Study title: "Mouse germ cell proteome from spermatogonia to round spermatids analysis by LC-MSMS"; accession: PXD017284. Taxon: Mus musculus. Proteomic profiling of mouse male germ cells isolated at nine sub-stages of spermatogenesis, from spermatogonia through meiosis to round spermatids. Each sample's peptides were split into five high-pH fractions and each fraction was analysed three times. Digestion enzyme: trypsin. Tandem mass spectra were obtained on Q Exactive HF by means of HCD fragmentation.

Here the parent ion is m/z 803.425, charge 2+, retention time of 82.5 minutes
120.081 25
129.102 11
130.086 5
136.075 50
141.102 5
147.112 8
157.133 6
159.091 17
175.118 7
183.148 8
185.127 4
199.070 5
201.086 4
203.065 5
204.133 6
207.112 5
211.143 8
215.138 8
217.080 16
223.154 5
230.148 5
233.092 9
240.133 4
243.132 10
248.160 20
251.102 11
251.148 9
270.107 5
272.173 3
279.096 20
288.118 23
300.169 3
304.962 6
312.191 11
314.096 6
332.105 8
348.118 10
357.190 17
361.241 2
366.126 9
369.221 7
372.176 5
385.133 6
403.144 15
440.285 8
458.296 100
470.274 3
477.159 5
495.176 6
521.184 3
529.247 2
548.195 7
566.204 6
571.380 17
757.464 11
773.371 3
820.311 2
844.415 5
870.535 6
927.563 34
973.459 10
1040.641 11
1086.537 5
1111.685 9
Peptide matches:
* YDSEAIGLWLPLTK: very high
Monoisotopic mass: 1604.8450 Da | Intensity explained: 80% | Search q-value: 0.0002 | Order not fixed by the main ion series: Y1-D2
Peak identities: y1-H2O (129.102), y1-NH3 (130.086), Imm-Y (136.075), y1 (147.112), AI-CO internal (157.133), Imm-W (159.091), LP-CO internal (183.148), AI internal (185.127), SE-H2O internal (199.070), EA internal (201.086), DS internal (203.065), LP internal (211.143), LT internal (215.138), SE internal (217.080), y2-H2O (230.148), y2 (248.160), a2 (251.102), SEA-H2O internal (270.107), LW-CO internal (272.173), b2 (279.096), SEA internal (288.118), LW internal (300.169), PLT internal (312.191), DSE-H2O internal (314.096), DSE internal (332.105), b3-H2O (348.118), GLW internal (357.190), y3 (361.241), b3 (366.126), DSEA internal (403.144), y4-H2O (440.285), y4 (458.296), IGLW internal (470.274), b4-H2O (477.159), b4 (495.176), b5-H2O (548.195), b5 (566.204), y5 (571.380), y6 (757.464), y7 (870.535), y8 (927.563), y9 (1040.641), y10 (1111.685)